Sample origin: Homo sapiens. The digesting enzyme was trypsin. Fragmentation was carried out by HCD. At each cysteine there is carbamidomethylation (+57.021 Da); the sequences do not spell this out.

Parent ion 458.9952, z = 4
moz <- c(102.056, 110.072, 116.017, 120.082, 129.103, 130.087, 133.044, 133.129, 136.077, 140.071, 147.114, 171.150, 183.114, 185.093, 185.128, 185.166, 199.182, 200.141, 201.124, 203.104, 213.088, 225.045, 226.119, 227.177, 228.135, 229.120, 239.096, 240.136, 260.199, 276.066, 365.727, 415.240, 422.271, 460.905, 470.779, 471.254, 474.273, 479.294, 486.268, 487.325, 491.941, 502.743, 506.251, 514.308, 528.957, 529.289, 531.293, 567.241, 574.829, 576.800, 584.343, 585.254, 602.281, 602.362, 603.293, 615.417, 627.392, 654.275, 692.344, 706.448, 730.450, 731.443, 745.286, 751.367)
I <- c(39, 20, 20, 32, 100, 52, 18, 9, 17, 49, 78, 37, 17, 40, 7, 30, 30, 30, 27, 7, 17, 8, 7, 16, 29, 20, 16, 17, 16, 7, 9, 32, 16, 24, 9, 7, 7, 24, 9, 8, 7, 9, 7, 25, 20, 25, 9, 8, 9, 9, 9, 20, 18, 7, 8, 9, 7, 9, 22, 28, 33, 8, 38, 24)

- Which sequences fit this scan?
  ETEKDCLNLDKNLIK, very strong

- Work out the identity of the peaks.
  147.114 y1, 260.199 y2, 487.325 y4, 615.417 y5, 730.450 y6, 365.727 y6^2, 422.271 y7^2, 479.294 y8^2, 491.941 y12^3, 129.103 y1-H2O, 130.087 y1-NH3, 470.779 y8-NH3^2, 213.088 b2-H2O, 585.254 b5-H2O, 745.286 b6-H2O, 102.056 a1, 203.104 a2, 133.044 imm C(cam)

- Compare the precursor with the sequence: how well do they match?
  The theoretical value, m/z 458.9910, yields a relative error of +9.1 ppm.

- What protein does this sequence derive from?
  Receptor-type tyrosine-protein phosphatase C (PTPRC, P08575), residues 429 to 443.

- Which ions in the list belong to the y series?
  y1, y2, y4, y5, y6, y7, y8 and y12.

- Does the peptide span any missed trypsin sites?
  Uncut after K4 and K11; total 2.